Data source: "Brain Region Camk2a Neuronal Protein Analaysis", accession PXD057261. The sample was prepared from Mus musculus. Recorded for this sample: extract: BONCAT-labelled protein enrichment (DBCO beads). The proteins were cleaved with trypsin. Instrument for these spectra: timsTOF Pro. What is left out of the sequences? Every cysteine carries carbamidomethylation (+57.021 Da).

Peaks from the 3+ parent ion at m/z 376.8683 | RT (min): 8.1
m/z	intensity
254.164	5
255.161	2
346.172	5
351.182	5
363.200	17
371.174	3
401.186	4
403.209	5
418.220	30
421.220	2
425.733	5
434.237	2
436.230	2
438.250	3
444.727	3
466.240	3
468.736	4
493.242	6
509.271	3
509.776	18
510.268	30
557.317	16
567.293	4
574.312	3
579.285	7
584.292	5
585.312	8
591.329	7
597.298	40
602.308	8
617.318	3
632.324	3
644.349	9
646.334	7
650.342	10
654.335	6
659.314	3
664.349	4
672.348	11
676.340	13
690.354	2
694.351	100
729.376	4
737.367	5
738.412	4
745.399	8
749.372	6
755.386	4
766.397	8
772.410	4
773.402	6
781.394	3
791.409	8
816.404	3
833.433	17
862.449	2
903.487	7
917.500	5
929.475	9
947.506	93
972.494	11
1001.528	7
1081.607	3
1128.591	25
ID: unknown
Precursor neutral mass: 1127.583 Da